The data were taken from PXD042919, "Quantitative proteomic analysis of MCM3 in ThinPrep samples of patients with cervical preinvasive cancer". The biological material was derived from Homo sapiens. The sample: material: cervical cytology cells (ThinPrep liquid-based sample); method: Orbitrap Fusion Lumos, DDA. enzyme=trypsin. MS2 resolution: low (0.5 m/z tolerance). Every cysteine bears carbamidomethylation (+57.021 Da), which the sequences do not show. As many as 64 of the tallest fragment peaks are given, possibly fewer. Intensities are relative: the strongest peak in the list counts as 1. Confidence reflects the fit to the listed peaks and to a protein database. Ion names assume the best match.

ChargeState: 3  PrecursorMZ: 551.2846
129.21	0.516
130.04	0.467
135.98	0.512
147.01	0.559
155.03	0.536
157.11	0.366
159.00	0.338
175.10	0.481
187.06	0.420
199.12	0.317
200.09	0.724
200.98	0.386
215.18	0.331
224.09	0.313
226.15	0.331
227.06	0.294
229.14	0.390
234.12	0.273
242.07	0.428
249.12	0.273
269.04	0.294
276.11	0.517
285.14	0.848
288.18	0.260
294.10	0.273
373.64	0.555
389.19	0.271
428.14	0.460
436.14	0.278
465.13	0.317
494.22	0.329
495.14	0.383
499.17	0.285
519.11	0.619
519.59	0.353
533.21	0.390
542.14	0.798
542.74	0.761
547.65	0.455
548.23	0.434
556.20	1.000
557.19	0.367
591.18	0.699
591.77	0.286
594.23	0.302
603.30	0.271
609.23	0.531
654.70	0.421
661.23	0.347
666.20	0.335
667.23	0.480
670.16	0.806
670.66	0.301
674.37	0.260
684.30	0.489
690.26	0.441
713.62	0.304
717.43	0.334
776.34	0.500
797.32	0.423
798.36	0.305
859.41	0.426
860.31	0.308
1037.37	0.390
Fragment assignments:
y1	147.01
y2	234.12
y4	428.14
y5	499.17
y6	556.20
y7	684.30
y8	797.32
y10^2+	519.11
y11^2+	547.65
y12^2+	591.18
y14^2+	670.16
b3	200.09
y6 isotope	557.19
Suggested sequence: AGAISASGPE(me)LQGAGHSK [85%] / none of these [15%]
Formula: C69H114N22O25
Precursor mass error: -0.3 ppm
Precursor neutral mass: 1650.832 Da